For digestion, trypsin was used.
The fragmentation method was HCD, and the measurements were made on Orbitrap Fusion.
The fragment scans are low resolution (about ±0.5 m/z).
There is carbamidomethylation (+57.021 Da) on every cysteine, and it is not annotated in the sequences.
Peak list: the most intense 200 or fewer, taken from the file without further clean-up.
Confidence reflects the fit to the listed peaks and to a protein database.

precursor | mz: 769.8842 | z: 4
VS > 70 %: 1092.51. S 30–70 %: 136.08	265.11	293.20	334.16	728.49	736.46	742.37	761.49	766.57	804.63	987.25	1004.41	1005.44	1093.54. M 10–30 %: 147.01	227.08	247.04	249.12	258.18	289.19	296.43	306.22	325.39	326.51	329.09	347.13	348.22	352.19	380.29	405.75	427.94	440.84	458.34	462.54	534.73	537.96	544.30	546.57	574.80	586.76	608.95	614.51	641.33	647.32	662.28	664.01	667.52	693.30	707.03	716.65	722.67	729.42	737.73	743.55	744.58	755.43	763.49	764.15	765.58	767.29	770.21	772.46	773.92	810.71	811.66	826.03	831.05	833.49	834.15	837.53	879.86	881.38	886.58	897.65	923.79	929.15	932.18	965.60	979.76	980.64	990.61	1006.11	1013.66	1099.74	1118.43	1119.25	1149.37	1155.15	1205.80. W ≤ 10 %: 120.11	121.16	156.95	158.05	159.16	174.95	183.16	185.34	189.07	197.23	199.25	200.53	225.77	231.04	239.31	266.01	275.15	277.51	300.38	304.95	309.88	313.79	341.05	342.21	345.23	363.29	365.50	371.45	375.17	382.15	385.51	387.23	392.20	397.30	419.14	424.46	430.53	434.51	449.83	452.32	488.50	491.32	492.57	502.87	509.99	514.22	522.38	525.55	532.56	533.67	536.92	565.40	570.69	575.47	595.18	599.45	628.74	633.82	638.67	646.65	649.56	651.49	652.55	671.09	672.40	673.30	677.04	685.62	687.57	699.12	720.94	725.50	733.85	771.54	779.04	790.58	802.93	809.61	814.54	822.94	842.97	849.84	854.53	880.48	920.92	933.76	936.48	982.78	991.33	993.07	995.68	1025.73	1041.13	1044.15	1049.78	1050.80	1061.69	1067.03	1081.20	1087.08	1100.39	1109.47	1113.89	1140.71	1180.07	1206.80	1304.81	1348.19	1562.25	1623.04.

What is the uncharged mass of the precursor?
Mass (neutral) 3075.508 Da, computed as (m/z − 1.00728) × 4.

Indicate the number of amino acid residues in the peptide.
Length: 27 residues.

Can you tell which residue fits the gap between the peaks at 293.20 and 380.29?
The gap is 87.09, which matches serine (S), residue mass 87.03.

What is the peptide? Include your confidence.
YESGMVLNPITIHPDETLADAFEVMKR [99%]

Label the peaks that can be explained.
immonium F at 120.11 | immonium Y at 136.08 | y1-NH3 at 158.05 | a2 at 265.11 | b2-H2O at 275.15 | b2 at 293.20 | b6^2 at 334.16 | a3 at 352.19 | b3 at 380.29 | b4-H2O at 419.14 | y5 at 662.28 | b13^2 or y19^3 at 728.49 | parent-H2O^4 at 765.58 | y20^3 at 766.57 | y14^2 at 811.66 | y15^2 at 879.86 | y7 at 880.48 | y16^2 at 936.48 | y17^2 at 987.25 | b9 at 991.33 | b18^2 at 1006.11 | y19^2 at 1092.51 | y20^2 at 1149.37 | y21^2 at 1205.80

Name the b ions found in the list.
b2, b3, b6, b9 and b18.

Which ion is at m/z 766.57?
Ion y20^3 is the peak at m/z 766.57: the last 20 residues (NPITIHPDETLADAFEVMKR), charge 3+.